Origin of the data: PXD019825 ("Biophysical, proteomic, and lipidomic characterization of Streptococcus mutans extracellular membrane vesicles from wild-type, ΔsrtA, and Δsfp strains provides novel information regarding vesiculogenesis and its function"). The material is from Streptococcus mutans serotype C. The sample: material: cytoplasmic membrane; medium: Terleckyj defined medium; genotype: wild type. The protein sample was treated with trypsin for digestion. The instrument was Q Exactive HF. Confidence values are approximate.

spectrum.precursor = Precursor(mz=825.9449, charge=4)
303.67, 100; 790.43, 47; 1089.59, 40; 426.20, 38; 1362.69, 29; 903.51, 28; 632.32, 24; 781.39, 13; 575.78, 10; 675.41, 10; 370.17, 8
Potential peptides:
* SKDHAIEPSANLVPVNDPTLLWIN(+0.98)SGVATLK 85%
Modified residues: deamidation on N24; Chemical formula: C148H238N38O47; Bond coverage: 8 of 30; Protein's organism: Streptococcus mutans; Measured neutral mass: 3299.750 Da; Order taken from the database: S1-E7, P8-N11, P14-L21, S25-K31
Peak identities: 370.17 int(PSAN), 426.20 int(PVND), 575.78 b11^2, 632.32 b12^2, 675.41 y7, 781.39 b7, 790.43 y8, 903.51 y9, 1089.59 y10, 1362.69 b13